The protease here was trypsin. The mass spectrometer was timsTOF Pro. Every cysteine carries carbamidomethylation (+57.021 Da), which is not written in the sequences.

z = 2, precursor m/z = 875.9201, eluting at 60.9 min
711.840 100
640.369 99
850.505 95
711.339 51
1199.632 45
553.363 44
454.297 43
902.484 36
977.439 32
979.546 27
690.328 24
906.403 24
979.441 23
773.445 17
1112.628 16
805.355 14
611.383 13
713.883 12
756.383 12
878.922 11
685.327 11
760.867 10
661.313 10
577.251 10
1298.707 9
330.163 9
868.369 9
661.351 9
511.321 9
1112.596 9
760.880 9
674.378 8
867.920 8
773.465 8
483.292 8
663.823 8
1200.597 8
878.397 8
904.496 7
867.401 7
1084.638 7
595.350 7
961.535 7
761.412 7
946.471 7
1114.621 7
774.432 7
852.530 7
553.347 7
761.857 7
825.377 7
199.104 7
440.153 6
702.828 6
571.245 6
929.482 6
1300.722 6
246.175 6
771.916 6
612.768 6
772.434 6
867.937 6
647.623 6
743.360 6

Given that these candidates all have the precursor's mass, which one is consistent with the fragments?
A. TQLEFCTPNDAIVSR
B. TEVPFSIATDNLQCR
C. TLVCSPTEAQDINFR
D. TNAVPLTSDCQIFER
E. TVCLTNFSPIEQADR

B

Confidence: confident, 99%
Fragment assignments: 330.163: b_3, 661.313: b_6, 690.328: y_5, 702.828: y_12-NH3 2+, 711.339: y_12 2+, 756.383: b_7-H2O, 760.880: y_13 2+, 805.355: y_6, 867.401: precursor-NH3 2+, 906.403: y_7, 946.471: b_9, 977.439: y_8